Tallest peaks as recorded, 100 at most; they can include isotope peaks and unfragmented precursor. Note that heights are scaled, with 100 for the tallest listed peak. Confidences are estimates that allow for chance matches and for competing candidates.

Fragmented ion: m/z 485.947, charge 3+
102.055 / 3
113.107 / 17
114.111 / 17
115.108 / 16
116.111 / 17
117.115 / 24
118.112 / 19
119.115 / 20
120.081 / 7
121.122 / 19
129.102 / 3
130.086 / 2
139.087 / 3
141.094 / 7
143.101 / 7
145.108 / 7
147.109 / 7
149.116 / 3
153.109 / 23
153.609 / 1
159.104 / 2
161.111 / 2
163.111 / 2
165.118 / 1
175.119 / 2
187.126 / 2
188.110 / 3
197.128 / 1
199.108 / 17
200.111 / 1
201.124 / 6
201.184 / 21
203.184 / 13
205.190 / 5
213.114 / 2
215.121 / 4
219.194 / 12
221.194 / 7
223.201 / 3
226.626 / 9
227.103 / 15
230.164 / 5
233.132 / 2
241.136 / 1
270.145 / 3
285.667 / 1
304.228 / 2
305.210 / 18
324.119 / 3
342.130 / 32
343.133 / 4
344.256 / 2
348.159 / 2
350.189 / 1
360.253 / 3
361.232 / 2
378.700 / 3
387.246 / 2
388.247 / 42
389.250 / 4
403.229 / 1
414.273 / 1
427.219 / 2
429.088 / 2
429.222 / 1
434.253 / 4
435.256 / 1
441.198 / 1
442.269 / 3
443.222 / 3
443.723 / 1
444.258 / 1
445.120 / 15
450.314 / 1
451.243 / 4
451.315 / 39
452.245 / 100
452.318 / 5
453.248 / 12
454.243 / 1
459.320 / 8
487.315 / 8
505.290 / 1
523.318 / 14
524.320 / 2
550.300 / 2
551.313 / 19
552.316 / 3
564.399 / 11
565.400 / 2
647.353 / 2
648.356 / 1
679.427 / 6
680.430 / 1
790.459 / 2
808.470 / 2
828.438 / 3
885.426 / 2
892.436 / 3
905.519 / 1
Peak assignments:
451.315 → y1
564.399 → y2
679.427 → y3
808.470 → y4
905.519 → y5
452.245 → b1
551.313 → b2
892.436 → b5
790.459 → y4-18
444.258 → y5-18(2+)
487.315 → b2-64
828.438 → b5-64
523.318 → a2
324.119 → int PED-18
342.130 → int PED
441.198 → int VPED
102.055 → imm. E
305.210 → tag ion
113.107 → reporter ion
114.111 → reporter ion
115.108 → reporter ion
116.111 → reporter ion
117.115 → reporter ion
118.112 → reporter ion
119.115 → reporter ion
121.122 → reporter ion
343.133 → int PED isotope
452.318 → y1 isotope
453.248 → b1 isotope
454.243 → b1 2nd isotope
524.320 → a2 isotope
552.316 → b2 isotope
565.400 → y2 isotope
680.430 → y3 isotope
Rank 1: [+304.2054]-M[+15.9949]VPEDIK[+304.2054]
Match probability: 99%
Modified residues: an iTRAQ 8-plex tag on the N-terminus, oxidation on M1 and an iTRAQ 8-plex tag on K7
Explained intensity: 57%
Bond coverage: 6 of 6
Protein: RNA helicase (Mov10, A6K3P8)
Position in protein: 588-594
Order taken from the database: none

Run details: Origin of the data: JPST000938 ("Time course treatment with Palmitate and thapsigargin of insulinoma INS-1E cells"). Origin (species): Rattus rattus. The protease used was trypsin. Data were collected with HCD fragmentation on LTQ Orbitrap Velos.